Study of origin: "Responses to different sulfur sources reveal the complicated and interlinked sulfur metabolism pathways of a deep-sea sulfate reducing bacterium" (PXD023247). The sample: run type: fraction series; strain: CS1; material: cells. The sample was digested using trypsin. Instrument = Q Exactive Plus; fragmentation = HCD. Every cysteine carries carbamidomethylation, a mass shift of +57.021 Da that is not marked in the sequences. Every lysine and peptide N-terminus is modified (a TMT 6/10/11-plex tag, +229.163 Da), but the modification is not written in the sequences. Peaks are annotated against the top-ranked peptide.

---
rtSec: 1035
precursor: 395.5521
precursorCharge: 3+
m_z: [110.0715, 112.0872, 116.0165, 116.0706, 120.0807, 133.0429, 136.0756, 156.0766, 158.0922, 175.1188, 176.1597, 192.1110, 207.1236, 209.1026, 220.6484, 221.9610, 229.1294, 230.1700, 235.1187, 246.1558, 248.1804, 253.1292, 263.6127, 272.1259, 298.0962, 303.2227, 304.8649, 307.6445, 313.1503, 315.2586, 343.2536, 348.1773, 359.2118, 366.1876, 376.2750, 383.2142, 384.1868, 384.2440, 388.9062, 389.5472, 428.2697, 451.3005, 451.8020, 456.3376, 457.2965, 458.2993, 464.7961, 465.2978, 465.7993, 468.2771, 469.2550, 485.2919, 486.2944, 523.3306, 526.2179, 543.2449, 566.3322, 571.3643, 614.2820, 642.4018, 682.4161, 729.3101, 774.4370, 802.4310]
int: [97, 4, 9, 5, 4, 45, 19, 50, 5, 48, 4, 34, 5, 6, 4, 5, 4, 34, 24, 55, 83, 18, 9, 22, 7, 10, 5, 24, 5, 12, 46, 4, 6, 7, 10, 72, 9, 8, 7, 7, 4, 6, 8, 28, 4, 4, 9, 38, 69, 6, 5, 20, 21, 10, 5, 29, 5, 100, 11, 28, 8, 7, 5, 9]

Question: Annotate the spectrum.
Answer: y1 175.1188; y2 246.1558; y3 383.2142; y3²⁺ 192.1110; y4 543.2449; y4²⁺ 272.1259; y5 614.2820; y5²⁺ 307.6445; y6 729.3101; b1 343.2536; b2 456.3376; b3 571.3643; b4 642.4018; b5 802.4310; y1-NH3 158.0922; y2-NH3 229.1294; y3-NH3 366.1876; y4-NH3 526.2179; y4-NH3²⁺ 263.6127; a1 315.2586; a5 774.4370; prec-H2O³⁺ 389.5472; internal-HA 209.1026; internal-CH 298.0962; H immonium 110.0715; R-NH3 immonium 112.0872; C(cam) immonium 133.0429; cleaved tag 230.1700

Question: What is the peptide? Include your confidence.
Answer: ILDACHAR, high

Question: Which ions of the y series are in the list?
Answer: y1, y2, y3, y4, y5 and y6.

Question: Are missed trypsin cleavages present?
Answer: Zero.

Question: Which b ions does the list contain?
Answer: b1, b2, b3, b4 and b5.

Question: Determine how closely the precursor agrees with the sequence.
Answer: The theoretical value, m/z 395.5518, yields a relative error of +0.8 ppm.